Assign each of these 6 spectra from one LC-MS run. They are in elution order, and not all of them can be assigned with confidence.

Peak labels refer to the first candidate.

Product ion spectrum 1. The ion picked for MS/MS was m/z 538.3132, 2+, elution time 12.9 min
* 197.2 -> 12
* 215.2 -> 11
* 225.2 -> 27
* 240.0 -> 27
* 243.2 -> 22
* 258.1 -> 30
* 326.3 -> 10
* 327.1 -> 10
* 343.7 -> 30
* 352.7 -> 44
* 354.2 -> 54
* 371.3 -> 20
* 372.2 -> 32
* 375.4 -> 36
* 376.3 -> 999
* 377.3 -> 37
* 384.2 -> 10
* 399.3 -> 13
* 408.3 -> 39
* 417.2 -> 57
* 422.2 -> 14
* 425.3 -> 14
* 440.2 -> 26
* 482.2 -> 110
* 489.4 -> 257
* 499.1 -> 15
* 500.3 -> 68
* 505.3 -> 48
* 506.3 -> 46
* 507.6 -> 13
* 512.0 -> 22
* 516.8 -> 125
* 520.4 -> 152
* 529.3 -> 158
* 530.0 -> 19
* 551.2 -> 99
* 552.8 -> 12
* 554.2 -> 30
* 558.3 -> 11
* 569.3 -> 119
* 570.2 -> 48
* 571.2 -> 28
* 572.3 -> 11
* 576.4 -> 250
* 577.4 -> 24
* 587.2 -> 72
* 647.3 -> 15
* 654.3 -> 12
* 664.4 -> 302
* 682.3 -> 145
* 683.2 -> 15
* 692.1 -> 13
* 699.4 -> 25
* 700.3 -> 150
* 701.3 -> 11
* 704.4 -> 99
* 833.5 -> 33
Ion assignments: 376.3 y1 +K[TMT6plex]; 489.4 y2 +I; 576.4 y3 +S; 704.4 y4 +Q; 352.7 y4^2; 833.5 y5 +E; 417.2 y5^2; 243.2 b2 +EL; 372.2 b3 +E; 500.3 b4 +Q; 587.2 b5 +S; 700.3 b6 +I; 225.2 b2-H2O; 354.2 b3-H2O; 482.2 b4-H2O; 569.3 b5-H2O; 682.3 b6-H2O; 529.3 p-H2O^2; 377.3 y1 iso1; 577.4 y3 iso1; 683.2 b6-H2O iso1; 701.3 b6 iso1
Possible identities:
1) ELEQSIK[TMT6plex] [confident, 98%]
Intensity explained: 67%; Neutral mass: 1074.612 Da

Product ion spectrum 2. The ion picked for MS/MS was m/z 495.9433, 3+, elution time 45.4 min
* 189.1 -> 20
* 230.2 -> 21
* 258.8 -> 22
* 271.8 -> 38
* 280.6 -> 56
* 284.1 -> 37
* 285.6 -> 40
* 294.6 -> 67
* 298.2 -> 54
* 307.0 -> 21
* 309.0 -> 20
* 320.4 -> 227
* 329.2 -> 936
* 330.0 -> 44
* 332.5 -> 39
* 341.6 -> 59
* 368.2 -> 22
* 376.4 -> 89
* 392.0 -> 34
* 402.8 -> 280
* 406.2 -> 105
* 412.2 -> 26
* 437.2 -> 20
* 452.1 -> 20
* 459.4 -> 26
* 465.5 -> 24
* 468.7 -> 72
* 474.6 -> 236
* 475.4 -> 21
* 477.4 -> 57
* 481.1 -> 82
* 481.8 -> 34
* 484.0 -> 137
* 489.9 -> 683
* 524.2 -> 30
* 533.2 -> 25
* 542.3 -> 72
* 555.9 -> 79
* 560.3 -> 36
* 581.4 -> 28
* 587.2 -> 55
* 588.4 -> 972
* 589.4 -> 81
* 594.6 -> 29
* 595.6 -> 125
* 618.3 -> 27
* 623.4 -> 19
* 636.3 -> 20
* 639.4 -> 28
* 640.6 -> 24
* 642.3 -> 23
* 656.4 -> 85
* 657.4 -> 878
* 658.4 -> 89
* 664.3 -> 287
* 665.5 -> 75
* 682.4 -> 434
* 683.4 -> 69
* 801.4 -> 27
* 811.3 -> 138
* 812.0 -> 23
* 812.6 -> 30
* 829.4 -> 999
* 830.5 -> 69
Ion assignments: 376.4 y1 +K[TMT6plex]; 477.4 y2 +T; 560.3 y3 +T[Dehydrated]; 657.4 y4 +P; 329.2 y4^2; 402.8 y5^2 +F; 481.8 y7^2 +AS; 524.2 b2 +[TMT6plex]-M[Oxidation]F; 682.4 b4 +AS; 829.4 b5 +F; 320.4 y4-H2O^2; 664.3 b4-H2O; 811.3 b5-H2O; 406.2 b5-H2O^2; 489.9 p-H2O^3; 658.4 y4 iso1; 665.5 b4-H2O iso1; 683.4 b4 iso1; 830.5 b5 iso1
Possible identities:
1) [TMT6plex]-M[Oxidation]FASFPT[Dehydrated]TK[TMT6plex] [possible, 50%]
2) [TMT6plex]-M[Oxidation]FASFPTT[Dehydrated]K[TMT6plex] [unlikely, 35%]
Neutral mass: 1484.808 Da

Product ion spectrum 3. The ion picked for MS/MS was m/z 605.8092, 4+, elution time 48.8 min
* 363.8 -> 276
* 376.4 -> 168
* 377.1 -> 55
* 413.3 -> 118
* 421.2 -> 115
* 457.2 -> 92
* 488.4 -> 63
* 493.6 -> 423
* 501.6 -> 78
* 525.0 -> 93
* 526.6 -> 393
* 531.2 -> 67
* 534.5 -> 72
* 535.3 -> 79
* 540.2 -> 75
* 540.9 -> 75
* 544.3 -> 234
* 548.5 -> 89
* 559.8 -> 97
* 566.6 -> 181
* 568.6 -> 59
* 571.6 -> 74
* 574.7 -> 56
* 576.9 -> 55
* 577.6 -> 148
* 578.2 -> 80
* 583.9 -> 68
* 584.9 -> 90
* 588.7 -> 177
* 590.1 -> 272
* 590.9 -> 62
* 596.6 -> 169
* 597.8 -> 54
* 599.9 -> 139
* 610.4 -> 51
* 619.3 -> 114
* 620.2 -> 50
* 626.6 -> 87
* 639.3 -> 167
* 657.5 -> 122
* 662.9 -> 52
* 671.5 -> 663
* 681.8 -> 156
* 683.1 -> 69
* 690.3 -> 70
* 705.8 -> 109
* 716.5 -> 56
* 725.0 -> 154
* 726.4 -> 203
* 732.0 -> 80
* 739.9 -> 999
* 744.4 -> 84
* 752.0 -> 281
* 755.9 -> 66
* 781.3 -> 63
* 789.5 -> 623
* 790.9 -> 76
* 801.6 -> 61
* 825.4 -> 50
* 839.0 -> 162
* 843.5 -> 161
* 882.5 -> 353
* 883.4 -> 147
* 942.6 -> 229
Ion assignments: 619.3 y5; 690.3 y6 +A; 421.2 y7^2 +E[Cation:Na]; 671.5 y12^2; 739.9 y13^2 +H; 493.6 y13^3; 789.5 y14^2 +V; 526.6 y14^3; 839.0 y15^2 +V; 882.5 y16^2 +S; 457.2 b3 +[TMT6plex]-AGV; 544.3 b4 +S; 657.5 b5 +I; 744.4 b6 +S; 843.5 b7 +V; 942.6 b8 +V; 559.8 y15^3 or b10-H2O^2; 726.4 b6-H2O or b13^2; 620.2 y5 iso1
Possible identities:
1) [TMT6plex]-AGVSISVVHGNLSEEAANQMR with a sodium ion in place of a proton (+21.982 Da); the site is not settled [probable, 90%]
Neutral mass: 2419.208 Da

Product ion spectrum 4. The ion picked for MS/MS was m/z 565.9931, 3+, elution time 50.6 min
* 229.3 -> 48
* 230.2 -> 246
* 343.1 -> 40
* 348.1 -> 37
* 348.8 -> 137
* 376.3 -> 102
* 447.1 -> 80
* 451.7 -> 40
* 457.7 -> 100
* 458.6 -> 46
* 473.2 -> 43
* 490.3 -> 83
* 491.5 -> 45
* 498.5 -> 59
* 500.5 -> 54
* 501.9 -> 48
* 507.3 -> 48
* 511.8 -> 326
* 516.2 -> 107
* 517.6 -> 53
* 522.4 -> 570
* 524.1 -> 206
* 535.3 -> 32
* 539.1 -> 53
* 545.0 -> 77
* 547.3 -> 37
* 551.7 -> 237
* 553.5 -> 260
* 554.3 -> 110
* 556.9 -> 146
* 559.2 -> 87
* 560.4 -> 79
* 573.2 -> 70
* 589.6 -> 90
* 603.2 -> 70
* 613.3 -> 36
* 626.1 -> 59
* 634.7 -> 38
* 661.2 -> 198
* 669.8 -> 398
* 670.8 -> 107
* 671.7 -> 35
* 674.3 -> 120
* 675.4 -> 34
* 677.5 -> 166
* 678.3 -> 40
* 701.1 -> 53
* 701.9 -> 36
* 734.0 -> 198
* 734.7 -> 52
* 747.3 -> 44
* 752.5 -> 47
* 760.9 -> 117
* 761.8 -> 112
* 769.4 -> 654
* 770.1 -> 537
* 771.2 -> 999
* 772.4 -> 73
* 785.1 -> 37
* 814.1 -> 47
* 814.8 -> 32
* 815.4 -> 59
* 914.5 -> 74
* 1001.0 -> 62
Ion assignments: 376.3 y1 +K[TMT6plex]; 490.3 y2 +N; 674.3 y4 +AI; 498.5 y7^2 +AVE[Cation:Na]; 677.5 y10^2 +TEQ; 573.2 b3 +[TMT6plex]-LTE; 511.8 b7^2; 547.3 b8^2 +A; 661.2 b10^2 +IN; 553.5 y8-H2O^2; 675.4 y4 iso1
Possible identities:
1) [TMT6plex]-LTEQAVEAINK[TMT6plex] and a sodium ion in place of a proton (+21.982 Da), position not fixed by the fragments [possible, 40%]
Neutral mass: 1694.957 Da

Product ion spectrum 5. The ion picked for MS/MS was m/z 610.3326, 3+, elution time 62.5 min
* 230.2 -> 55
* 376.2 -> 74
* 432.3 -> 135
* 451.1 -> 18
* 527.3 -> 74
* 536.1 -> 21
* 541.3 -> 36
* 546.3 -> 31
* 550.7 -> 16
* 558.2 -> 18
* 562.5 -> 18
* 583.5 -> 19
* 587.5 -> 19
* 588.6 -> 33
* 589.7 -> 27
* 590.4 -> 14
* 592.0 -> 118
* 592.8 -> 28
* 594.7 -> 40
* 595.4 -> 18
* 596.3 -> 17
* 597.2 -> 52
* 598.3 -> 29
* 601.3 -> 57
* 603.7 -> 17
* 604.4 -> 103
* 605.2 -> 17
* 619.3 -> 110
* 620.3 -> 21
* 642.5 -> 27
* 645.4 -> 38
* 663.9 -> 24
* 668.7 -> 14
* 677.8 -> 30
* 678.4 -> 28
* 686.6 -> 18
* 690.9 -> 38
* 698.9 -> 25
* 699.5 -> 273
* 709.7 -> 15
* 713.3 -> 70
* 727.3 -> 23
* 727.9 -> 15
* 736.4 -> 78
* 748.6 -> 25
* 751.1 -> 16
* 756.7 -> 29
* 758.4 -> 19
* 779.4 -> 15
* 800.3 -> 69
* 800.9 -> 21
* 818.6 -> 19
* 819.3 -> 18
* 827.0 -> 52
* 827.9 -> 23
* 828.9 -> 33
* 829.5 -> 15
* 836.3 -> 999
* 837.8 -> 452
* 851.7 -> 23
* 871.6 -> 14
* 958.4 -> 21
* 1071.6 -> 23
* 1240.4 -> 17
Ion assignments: 376.2 y1 +K[TMT6plex]; 619.3 y4 +GSV; 958.4 y7 +GME[Cation:Na]; 1071.6 y8 +L; 642.5 y10^2 +VL; 699.5 y11^2 +N; 432.3 b2 +[TMT6plex]-SD; 546.3 b3 +N; 645.4 b4 +V; 677.8 b11^2; 727.3 b12^2 +V; 601.3 y4-H2O; 604.4 p-H2O^3; 620.3 y4 iso1
Possible identities:
1) [TMT6plex]-SDNVLLGMEGSVK[TMT6plex] and a sodium ion in place of a proton (+21.982 Da), position not fixed by the fragments [probable, 90%]
Neutral mass: 1827.976 Da

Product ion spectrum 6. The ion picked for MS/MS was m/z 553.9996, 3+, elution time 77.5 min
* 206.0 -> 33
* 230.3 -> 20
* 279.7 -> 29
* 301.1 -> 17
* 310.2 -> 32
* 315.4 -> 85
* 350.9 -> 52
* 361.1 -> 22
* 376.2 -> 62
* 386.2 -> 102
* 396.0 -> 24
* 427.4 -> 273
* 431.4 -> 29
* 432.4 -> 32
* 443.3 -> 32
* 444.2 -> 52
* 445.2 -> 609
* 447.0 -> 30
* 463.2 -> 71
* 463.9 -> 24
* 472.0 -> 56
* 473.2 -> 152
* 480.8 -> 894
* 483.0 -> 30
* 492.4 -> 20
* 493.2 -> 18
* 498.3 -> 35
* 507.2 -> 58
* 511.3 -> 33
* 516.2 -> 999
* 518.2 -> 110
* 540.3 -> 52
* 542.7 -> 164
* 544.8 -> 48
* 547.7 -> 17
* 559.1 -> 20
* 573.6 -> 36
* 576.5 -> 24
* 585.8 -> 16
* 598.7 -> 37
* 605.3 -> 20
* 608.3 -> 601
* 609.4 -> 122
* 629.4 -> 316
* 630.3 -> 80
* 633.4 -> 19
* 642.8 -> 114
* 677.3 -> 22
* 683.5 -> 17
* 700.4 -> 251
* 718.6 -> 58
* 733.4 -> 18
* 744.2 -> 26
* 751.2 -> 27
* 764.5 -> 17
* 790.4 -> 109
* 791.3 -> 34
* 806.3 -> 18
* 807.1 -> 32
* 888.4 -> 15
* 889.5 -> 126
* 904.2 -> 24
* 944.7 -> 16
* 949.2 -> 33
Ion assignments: no ion series assigned
Possible identities: no reliable match
Neutral mass: 1658.977 Da

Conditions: Species listed for the study: Homo sapiens and Mus musculus. The sample: material: sorted blood reticulocytes; method: TMT multiplexed, SPS-MS3 with FAIMS; fraction: BPRP fraction 05. Cleavage enzyme: trypsin. MS/MS fragmentation: CID. Fragments were measured at unit resolution, so match them within 0.5 m/z.